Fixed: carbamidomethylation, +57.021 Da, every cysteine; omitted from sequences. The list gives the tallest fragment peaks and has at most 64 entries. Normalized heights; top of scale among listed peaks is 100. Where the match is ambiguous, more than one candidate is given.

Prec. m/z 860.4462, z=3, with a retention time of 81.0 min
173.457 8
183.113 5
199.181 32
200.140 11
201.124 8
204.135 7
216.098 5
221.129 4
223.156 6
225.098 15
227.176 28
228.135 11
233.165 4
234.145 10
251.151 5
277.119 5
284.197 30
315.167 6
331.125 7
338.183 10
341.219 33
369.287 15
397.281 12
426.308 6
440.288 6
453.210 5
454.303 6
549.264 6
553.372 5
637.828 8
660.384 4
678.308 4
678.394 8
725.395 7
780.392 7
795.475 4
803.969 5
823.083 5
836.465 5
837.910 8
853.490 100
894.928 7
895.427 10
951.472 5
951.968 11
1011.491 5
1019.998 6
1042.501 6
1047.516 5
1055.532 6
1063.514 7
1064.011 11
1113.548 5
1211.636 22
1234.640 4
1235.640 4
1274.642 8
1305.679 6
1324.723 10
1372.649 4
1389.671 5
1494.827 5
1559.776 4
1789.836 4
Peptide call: ILNISHIDNGIDNLNRVESNNSK
ID confidence: 0.98
PTMs: none; Chemical formula: C107H179N35O39; Precursor error: +2.6 ppm; Backbone bonds with an ion: 13 of 22; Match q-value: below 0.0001; From protein: POTRA domain protein, ShlB-type (tpsB2, D5RCX9); Position in protein: 177-199; Observed mass: 2578.317 Da
Fragment annotation:
173.457 8 none
183.113 5 none
199.181 32 a_2
200.140 11 none
201.124 8 none
204.135 7 none
216.098 5 none
221.129 4 none
223.156 6 none
225.098 15 none
227.176 28 b_2
228.135 11 none
233.165 4 none
234.145 10 y_2
251.151 5 none
277.119 5 none
284.197 30 none
315.167 6 int. NIS
331.125 7 int. ESN
338.183 10 int. ISH
341.219 33 b_3
369.287 15 none
397.281 12 none
426.308 6 a_4
440.288 6 none
453.210 5 int. SHID
454.303 6 b_4
549.264 6 y_5
553.372 5 none
637.828 8 y_11²⁺
660.384 4 b_6-H2O
678.308 4 y_6
678.394 8 b_6
725.395 7 none
780.392 7 y_14²⁺
795.475 4 none
803.969 5 none
823.083 5 none
836.465 5 none
837.910 8 none
853.490 100 none
894.928 7 y_16²⁺
895.427 10 y_16²⁺+i
951.472 5 y_17²⁺
951.968 11 y_17²⁺+i
1011.491 5 y_18-NH3²⁺
1019.998 6 y_18²⁺
1042.501 6 none
1047.516 5 y_9
1055.532 6 none
1063.514 7 y_19²⁺
1064.011 11 y_19²⁺+i
1113.548 5 none
1211.636 22 none
1234.640 4 none
1235.640 4 none
1274.642 8 y_11
1305.679 6 b_12
1324.723 10 none
1372.649 4 y_12-NH3
1389.671 5 y_12
1494.827 5 none
1559.776 4 y_14
1789.836 4 none
Further peaks fit a co-eluting peptide: IIGLIGVSDPPRENIK, charge 2, m/z 861.00; its peaks: b_3 284.197, b_4 397.281, y_7 853.490, y_11 1211.636, y_12 1324.723, y_14 1494.827

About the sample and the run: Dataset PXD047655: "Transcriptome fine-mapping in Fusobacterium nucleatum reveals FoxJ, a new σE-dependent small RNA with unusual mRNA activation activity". The sample under study is from Fusobacterium nucleatum subsp. nucleatum ATCC 23726. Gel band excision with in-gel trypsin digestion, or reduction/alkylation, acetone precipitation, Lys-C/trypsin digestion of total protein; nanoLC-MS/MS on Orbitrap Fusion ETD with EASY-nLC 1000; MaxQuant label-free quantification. Conditions of this sample: strain: ATCC 23726; material: cells; genome: NZ_CP028109.1. Protein digestion was performed with trypsin. The instrument was Orbitrap Fusion, and the fragmentation method was HCD.